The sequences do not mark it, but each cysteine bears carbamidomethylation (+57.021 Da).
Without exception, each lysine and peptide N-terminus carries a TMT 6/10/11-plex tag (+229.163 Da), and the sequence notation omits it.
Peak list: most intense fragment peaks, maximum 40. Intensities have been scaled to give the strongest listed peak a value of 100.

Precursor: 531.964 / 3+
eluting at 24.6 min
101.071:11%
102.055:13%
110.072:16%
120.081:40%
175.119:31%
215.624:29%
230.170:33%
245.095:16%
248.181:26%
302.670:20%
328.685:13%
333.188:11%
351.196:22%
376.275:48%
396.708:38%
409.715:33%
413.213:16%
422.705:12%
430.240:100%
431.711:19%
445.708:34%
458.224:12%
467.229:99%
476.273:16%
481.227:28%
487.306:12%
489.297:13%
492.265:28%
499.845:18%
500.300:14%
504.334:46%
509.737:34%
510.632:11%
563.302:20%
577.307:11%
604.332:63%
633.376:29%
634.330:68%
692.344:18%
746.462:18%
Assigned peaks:
376.275 → y1
504.334 → y2
633.376 → y3
746.462 → y4
476.273 → b2
604.332 → b3
487.306 → y2-NH3
510.632 → prec-CH4SO+++
101.071 → imm(Q)
102.055 → imm(E)
230.170 → cleaved tag
Leading candidate: VM(+15.99)QPM(+15.99)LEQK (confidence 99%)
Mods: oxidation on M2 and oxidation on M5
Formula: C63[13C]8H122N14[15N]2O20S2
Calculated monoisotopic mass: 1592.8672 Da
Matched intensity: 26%
Backbone bonds with an ion: 6 of 8
From protein: Pyruvate:ferredoxin oxidoreductase (nifJ, A0ABX6NC80)
Residues: 639-647
Observed mass: 1592.870 Da

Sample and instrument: Sample: Oceanidesulfovibrio marinus. The sample: run type: fraction series; strain: CS1; material: cells. The peptides come from proteins digested with trypsin. MS instrument: Q Exactive Plus | fragmentation: HCD.